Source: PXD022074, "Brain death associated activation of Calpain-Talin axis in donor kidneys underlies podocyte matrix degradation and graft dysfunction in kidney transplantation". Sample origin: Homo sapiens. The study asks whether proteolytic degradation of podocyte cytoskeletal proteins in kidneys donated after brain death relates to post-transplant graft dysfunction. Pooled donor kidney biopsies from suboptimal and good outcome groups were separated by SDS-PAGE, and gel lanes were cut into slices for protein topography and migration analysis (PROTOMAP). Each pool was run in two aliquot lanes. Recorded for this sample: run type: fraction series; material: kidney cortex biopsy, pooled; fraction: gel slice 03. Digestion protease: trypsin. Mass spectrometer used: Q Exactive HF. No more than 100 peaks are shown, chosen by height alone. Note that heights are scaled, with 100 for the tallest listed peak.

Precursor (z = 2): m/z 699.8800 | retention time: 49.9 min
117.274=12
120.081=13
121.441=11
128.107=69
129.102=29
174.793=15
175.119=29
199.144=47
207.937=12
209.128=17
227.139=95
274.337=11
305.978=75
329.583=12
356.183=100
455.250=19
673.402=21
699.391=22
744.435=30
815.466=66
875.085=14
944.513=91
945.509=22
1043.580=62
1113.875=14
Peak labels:
175.119  y1 +R
673.402  y5
744.435  y6 +A
815.466  y7 +A
944.513  y8 +E
1043.580  y9 +V
227.139  b2 +[Acetyl]-LA
356.183  b3 +E
455.250  b4 +V
209.128  b2-H2O
128.107  a1
199.144  a2
945.509  y8 M+1
Possible identities:
1. [Acetyl]-LAEVEAALEKQR 85%
Mods: acetylation on the N-terminus | Formula: C60H103N17O21 | Precursor error: -4.3 ppm | Bond coverage: 7 of 11 | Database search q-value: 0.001 | Protein match: Plectin (PLEC, Q15149) | Position in protein: 1499-1510 | Organism: Homo sapiens